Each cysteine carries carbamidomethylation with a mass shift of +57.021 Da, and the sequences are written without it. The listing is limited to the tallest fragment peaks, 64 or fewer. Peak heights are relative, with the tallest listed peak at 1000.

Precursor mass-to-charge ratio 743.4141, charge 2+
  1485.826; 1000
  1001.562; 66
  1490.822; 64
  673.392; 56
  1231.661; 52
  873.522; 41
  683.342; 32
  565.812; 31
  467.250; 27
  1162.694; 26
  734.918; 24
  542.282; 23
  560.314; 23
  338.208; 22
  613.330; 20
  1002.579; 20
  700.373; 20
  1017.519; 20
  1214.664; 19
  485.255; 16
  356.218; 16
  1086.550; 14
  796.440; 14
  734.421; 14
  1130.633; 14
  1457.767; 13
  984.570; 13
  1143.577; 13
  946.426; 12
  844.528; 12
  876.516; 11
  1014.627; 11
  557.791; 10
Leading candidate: [Formyl]-IITEGASILRQEK
Confidence in the match: 90%
Calculated mass: 1484.8199 Da | Measured neutral mass: 1484.814 Da | Residues whose order the peaks leave open: I1-I2, S7-I8, R10-K13
Fragment annotation:
  1485.826; 1000 [precursor]
  1001.562; 66 [y9]
  1490.822; 64 [?]
  673.392; 56 [y5]
  1231.661; 52 [y11]
  873.522; 41 [y7]
  683.342; 32 [?]
  565.812; 31 [y10++]
  467.250; 27 [b4-H2O]
  1162.694; 26 [?]
  734.918; 24 [precursor-NH3++]
  542.282; 23 [b5]
  560.314; 23 [y4]
  338.208; 22 [b3-H2O]
  613.330; 20 [b6]
  1002.579; 20 [?]
  700.373; 20 [?]
  1017.519; 20 [?]
  1214.664; 19 [?]
  485.255; 16 [b4]
  356.218; 16 [b3]
  1086.550; 14 [?]
  796.440; 14 [?]
  734.421; 14 [precursor-H2O++]
  1130.633; 14 [y10]
  1457.767; 13 [?]
  984.570; 13 [?]
  1143.577; 13 [?]
  946.426; 12 [?]
  844.528; 12 [?]
  876.516; 11 [?]
  1014.627; 11 [?]
  557.791; 10 [?]

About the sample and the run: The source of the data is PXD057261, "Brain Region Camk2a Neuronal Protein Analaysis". The sample analysed here came from Mus musculus. Proteins were digested with trypsin. Analysis was carried out on timsTOF Pro.